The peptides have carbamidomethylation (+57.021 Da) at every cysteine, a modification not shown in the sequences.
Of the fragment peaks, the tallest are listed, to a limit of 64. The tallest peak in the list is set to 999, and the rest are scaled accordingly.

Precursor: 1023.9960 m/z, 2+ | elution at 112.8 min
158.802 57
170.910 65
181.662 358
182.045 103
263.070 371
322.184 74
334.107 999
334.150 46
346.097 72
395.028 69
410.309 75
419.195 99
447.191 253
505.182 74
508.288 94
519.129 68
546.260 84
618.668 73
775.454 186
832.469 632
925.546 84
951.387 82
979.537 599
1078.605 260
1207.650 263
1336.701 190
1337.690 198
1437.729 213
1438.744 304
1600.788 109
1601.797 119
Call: DM(+15.99)ALYTEEVFGPVASVFR
Probability correct: 99%
Other candidates: none in contention
Modified residues: oxidation on M2 | Backbone bonds with an ion: 12 of 17 | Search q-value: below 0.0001 | Organism: Mycobacterium tuberculosis | Residues the ladder does not order: D1-M2, P12-A14, S15-V16, F17-R18
Assigned peaks: y(2) = 322.184 | y(4) = 508.288 | y(7) = 775.454 | y(8) = 832.469 | y(9) = 979.537 | y(10) = 1078.605 | y(11) = 1207.650 | y(12) = 1336.701 | y(13) = 1437.729 | y(14) = 1600.788 | b(2) = 263.070 | b(3) = 334.107 | b(4) = 447.191 | b(5)-CH4SO = 546.260 | b(8)-H2O = 951.387 | a(4) = 419.195 | y(14) M+1 = 1601.797

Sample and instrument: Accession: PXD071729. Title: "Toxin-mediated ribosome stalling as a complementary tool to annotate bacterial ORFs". The sample analysed here came from Mycobacterium tuberculosis H37Rv. Proteins were subjected to digestion with trypsin. Instrument | Orbitrap Eclipse.